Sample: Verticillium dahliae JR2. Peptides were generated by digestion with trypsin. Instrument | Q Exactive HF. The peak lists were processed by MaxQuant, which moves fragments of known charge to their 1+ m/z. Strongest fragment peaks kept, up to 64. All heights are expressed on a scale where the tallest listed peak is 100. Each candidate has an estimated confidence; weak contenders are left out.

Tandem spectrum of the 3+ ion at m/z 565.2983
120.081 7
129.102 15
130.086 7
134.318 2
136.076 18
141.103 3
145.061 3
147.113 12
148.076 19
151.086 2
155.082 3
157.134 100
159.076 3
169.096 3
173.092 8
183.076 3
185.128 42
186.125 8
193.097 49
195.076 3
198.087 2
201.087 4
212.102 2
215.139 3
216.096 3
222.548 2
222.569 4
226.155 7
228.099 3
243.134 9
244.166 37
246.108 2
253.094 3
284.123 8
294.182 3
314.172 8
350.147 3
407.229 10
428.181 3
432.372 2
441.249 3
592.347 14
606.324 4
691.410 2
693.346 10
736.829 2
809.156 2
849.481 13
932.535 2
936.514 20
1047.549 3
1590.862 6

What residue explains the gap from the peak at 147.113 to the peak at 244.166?
The two peaks differ by 97.053; this matches proline (P), residue mass 97.053.

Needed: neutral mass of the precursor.
Result 1692.873 Da; calc: (m/z − 1.00728) × 3.

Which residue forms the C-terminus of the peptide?
Lysine, i.e. K.

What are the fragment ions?
y1 +K = 147.113, y2 +P = 244.166, y3 +Y = 407.229, y4 +K(cam) = 592.347, y5 +V = 691.410, y7 +GT = 849.481, y8 +S = 936.514, b2 +AL = 185.128, b3 +E = 314.172, y1-H2O = 129.102, y1-NH3 = 130.086, y2-H2O = 226.155, y9-NH3 = 1047.549, a2 = 157.134, int GS = 145.061, int AT-H2O = 155.082, int TG = 159.076, int AT = 173.092, int EA-H2O = 183.076, int SQ-H2O = 198.087, int EA = 201.087, int LE-CO = 215.139, int SQ = 216.096, int TGS-H2O = 228.099, int LE = 243.134, int TGS = 246.108, imm Y = 136.076

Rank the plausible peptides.
ALEATGSQSGTVK(cam)YPK (probable, 90%)

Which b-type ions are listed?
b2 and b3.

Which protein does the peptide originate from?
Peptidyl-prolyl cis-trans isomerase (BJF96_g9547, A0A2J8BQY5), residues 157 to 172.

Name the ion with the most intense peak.
The ion at m/z 157.134 is a2, corresponding to the first 2 residues (AL), charge 1+, minus CO.